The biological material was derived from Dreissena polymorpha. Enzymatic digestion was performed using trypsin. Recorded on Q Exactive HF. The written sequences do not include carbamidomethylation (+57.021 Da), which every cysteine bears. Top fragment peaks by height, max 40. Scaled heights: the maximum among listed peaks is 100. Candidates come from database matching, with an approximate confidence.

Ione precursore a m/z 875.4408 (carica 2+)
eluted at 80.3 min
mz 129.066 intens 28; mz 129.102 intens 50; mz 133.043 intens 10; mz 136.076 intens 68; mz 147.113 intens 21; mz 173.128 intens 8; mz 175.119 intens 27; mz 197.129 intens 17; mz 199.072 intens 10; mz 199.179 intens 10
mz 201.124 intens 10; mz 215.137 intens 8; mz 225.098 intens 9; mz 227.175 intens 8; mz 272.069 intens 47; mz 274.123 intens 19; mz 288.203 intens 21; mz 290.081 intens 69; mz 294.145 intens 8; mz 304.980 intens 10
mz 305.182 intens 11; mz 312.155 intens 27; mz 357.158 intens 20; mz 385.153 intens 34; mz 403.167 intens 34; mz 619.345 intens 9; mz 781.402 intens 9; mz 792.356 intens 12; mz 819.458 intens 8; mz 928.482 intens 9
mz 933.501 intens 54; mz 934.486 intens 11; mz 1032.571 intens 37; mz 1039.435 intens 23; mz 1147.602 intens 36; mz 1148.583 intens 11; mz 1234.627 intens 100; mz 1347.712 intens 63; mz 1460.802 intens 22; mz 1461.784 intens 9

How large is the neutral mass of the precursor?
In daltons, 1748.867, from (m/z − 1.00728) × 2.

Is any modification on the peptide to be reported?
No, none to report.

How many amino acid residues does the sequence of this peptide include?
Length: 15 residues.

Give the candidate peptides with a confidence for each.
1) ECILSDVNSLTTELR | 99%

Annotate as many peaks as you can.
175.119: y1, 288.203: y2, 619.345: y5, 819.458: y7, 933.501: y8, 1032.571: y9, 1147.602: y10, 1234.627: y11, 1347.712: y12, 1460.802: y13, 290.081: b2, 403.167: b3, 272.069: b2-H2O, 385.153: b3-H2O, 173.128: internal LS-CO, 197.129: internal LT-H2O, 199.179: internal IL-CO, 201.124: internal LS, 215.137: internal LT, 227.175: internal IL, 274.123: internal CI, 133.043: immonium C(cam)